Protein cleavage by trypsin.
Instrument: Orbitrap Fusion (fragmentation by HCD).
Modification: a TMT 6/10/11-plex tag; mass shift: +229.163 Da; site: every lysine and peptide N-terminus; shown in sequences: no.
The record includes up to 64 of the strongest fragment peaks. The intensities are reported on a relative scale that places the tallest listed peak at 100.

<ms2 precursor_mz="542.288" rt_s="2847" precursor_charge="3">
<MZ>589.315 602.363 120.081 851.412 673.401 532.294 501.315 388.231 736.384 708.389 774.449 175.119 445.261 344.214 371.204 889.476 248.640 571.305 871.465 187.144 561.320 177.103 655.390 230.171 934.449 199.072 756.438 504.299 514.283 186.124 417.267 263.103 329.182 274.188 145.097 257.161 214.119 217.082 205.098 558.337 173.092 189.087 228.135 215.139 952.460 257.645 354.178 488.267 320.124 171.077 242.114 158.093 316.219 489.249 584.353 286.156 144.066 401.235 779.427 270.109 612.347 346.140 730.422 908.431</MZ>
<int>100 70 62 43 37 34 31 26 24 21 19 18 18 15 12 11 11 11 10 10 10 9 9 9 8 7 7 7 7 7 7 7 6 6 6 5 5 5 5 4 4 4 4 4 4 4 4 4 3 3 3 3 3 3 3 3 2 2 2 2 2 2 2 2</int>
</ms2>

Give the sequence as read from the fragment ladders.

Precursor at m/z 542.288 and 3+, hence neutral mass 1623.842 Da.

y series, reading in from the C-terminus, initial value water plus a proton (19.018):
y1 175.119: +156.101 = R
y2 274.188: +99.069 = V
y3 388.231: +114.043 = N
y4 501.315: +113.084 = L/I
y5 602.363: +101.048 = T
y6 673.401: +71.038 = A
y7 774.449: +101.048 = T
y8 889.476: +115.027 = D
The last y ion falls 735.37 short of MH+, which corresponds to unidentified residues

Reading the b ions from the N-terminus, with a proton (1.007) as the start:
b1 344.214: +343.207 = N with the terminal +229.16
b2 445.261: +101.047 = T
b3 532.294: +87.033 = S
b4 589.315: +57.021 = G
b5 736.384: +147.069 = F
b6 851.412: +115.028 = D
b7 952.460: +101.048 = T

The peptide matched here is NTSGFDTATINVR; its mass is calculated as 1623.842 Da. The mass differences alone cannot distinguish L from I.

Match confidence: 99%
Ions assigned:
ion	m/z
b4	589.315
y5	602.363
immonium F	120.081
b6	851.412
y6	673.401
b3	532.294
y4	501.315
y3	388.231
b5	736.384
a5	708.389
y7	774.449
y1	175.119
b2	445.261
b1	344.214
y3-NH3	371.204
y8	889.476
b4-H2O	571.305
y8-H2O	871.465
internal TI-CO	187.144
a4	561.320
internal GF-CO	177.103
y6-H2O	655.390
tag ion	230.171
b7-H2O	934.449
internal DT-H2O	199.072
y7-H2O	756.438
a3	504.299
b3-H2O	514.283
internal NV-CO	186.124
a2	417.267
internal FD	263.103
internal TIN	329.182
y2	274.188
internal TA-CO	145.097
y2-NH3	257.161
internal NV	214.119
internal DT	217.082
internal GF	205.098
internal TA	173.092
internal TS	189.087
internal IN	228.135
internal TI	215.139
b7	952.460
internal GFD	320.124
internal TS-H2O	171.077
y1-NH3	158.093
a1	316.219
y5-H2O	584.353